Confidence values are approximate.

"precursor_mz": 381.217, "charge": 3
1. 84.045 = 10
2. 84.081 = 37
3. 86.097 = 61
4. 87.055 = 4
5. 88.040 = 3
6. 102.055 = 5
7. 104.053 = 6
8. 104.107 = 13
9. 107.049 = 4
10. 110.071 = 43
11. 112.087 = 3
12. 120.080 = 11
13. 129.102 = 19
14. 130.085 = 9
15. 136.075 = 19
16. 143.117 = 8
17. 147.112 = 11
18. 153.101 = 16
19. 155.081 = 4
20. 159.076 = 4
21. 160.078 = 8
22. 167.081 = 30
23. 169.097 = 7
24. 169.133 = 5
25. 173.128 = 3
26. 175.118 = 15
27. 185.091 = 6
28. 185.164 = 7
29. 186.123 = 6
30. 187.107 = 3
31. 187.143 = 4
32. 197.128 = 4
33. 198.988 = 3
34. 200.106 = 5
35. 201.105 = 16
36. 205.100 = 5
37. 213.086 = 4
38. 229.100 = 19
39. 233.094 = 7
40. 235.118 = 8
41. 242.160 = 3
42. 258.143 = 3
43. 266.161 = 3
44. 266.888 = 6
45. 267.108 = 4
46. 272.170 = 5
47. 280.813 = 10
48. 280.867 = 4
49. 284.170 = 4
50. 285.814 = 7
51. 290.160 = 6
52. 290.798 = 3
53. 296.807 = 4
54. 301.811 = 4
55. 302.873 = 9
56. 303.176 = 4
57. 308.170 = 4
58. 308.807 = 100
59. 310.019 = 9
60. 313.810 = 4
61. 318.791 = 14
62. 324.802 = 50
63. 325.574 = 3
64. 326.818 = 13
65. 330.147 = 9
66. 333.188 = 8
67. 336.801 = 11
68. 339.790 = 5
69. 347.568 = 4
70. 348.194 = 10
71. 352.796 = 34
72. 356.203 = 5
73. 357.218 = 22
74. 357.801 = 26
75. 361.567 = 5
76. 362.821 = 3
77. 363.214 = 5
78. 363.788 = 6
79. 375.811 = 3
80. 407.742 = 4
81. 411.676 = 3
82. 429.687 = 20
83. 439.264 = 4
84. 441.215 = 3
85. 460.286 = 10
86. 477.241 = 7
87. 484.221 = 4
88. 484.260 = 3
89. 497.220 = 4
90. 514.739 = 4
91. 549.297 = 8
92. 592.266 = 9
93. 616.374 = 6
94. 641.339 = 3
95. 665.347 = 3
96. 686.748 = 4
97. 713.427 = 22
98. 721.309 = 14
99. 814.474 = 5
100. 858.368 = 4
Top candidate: VPMTPGVK[+57.0215]QK
Assignment confidence: low, 40%
Could also be: none of these - low, 60%
Neutral mass: 1140.629 Da
Identified fragments:
84.081	immonium K-NH3
357.218	y6²⁺
713.427	y6
129.102	y1-H2O
147.112	y1
84.045	immonium Q-NH3
348.194	y9³⁺
460.286	y3
130.085	y1-NH3
616.374	y5
104.053	immonium M
169.133	a2
814.474	y7
407.742	y7²⁺
197.128	b2
258.143	y2-NH3

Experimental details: Species of origin: Mus musculus. Conditions of this sample: genotype: wild type; treatment: anti-DBT antibody pull-down. Cleavage enzyme: trypsin. Spectra were acquired by HCD fragmentation; the instrument was Q Exactive.